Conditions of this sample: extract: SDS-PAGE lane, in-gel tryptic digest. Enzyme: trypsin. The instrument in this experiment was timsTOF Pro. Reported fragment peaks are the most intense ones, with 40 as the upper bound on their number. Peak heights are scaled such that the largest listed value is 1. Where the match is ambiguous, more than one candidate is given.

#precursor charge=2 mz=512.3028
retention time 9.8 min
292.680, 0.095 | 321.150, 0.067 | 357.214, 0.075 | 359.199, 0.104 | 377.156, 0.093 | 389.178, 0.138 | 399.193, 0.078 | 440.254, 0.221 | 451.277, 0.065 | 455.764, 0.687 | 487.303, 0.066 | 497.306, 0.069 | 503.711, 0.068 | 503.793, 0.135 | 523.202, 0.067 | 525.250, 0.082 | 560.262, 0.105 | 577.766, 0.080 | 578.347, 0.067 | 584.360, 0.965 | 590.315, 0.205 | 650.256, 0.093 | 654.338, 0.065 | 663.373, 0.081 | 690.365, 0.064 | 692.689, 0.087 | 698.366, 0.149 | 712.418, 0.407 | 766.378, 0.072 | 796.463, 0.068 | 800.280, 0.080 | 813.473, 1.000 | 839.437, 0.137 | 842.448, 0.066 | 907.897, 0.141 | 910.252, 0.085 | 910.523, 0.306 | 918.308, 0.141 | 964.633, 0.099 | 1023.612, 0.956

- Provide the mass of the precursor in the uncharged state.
  Evaluating 2 × (m/z − 1.00728) gives 1022.591 Da.

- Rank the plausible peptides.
  LPTGAPKPSR - 0.99

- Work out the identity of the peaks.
  487.303  y_4
584.360  y_5
292.680  y_5^2+
712.418  y_7
813.473  y_8
910.523  y_9
455.764  y_9^2+
440.254  b_5
503.793  p-NH3^2+
1023.612  p